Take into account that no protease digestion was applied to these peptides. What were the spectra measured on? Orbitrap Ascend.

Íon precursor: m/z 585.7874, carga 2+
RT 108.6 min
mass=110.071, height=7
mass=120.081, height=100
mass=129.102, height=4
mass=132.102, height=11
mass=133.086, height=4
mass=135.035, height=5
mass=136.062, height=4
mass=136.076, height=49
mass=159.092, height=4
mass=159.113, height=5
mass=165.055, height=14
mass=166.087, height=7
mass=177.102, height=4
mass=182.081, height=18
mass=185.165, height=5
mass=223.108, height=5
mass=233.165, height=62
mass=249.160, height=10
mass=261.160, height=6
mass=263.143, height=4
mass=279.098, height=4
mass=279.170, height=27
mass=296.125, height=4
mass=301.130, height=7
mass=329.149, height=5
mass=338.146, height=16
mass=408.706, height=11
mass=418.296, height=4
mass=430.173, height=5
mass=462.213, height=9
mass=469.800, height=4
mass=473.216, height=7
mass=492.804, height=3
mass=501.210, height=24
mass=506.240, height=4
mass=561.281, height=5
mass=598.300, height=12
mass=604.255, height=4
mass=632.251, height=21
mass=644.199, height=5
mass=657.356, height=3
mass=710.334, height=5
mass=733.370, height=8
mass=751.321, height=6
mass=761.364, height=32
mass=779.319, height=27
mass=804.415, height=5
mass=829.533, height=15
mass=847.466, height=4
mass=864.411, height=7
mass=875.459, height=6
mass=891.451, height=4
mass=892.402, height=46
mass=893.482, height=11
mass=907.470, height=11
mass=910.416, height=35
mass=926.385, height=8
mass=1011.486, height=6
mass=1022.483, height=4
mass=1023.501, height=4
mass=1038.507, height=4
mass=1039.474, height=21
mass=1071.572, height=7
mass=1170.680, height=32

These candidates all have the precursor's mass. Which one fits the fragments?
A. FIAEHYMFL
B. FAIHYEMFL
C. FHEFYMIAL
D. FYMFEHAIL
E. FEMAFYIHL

A

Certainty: very strong, 99%
Fragment matches: imm. H = 110.071, imm. F = 120.081, y1 = 132.102, imm. Y = 136.076, a2 = 233.165, b2 = 261.160, y2 = 279.170, internal HY = 301.130, internal AEH = 338.146, internal EHY = 430.173, internal AEHY = 501.210, b5 = 598.300, y5 = 710.334, a6 = 733.370, b6 = 761.364, a7 = 864.411, b7 = 892.402, y7 = 910.416, y8 = 1023.501, b8 = 1039.474